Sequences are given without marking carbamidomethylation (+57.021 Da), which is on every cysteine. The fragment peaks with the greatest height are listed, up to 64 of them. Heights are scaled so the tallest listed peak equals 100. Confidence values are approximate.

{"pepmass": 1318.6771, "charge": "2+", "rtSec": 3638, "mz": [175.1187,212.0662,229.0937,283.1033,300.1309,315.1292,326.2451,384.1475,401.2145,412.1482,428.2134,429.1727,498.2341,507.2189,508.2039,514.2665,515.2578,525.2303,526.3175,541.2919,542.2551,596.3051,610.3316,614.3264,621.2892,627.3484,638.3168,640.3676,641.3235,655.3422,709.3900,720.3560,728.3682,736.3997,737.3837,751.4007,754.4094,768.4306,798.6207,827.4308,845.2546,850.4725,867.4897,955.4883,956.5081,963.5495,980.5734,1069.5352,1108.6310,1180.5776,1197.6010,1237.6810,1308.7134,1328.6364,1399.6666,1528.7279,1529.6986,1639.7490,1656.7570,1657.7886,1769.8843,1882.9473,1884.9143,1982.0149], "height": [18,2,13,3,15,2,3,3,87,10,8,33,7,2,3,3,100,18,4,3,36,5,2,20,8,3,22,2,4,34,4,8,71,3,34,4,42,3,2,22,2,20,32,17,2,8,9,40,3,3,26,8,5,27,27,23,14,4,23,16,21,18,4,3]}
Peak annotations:
175.12,y1
401.21,y3
515.26,y4
614.33,y5
728.37,y6
827.43,y7
955.49,y8
1069.54,y9
1197.60,y10
1328.64,y11
1399.67,y12
1528.73,y13
1656.76,y14
1769.88,y15
1882.95,y16
1982.01,y17
229.09,b2
300.13,b3
429.17,b4
542.26,b5
655.34,b6
754.41,b7
867.49,b8
980.57,b9
1108.63,b10
1237.68,b11
1308.71,b12
498.23,y4-NH3
596.31,y5-H2O
1180.58,y10-NH3
1639.75,y14-NH3
212.07,b2-NH3
283.10,b3-NH3
412.15,b4-NH3
525.23,b5-NH3
638.32,b6-NH3
736.40,b7-H2O
737.38,b7-NH3
850.47,b8-NH3
963.55,b9-NH3
627.35,a6
315.13,internal-NAE
326.25,internal-ILV
428.21,internal-NAEI
Rank 1: NNAEILVILQEAMQNQVNVNPER 99%
Formula: C111H186N34O38S
Mass error: +0.3 ppm
From protein: GA-binding protein subunit beta-2 (GABPB2, Q8TAK5)
Organism: Homo sapiens
Measured neutral mass: 2635.340 Da

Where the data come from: The sample under study is from Homo sapiens. Cleavage enzyme: trypsin. The fragments were produced by HCD.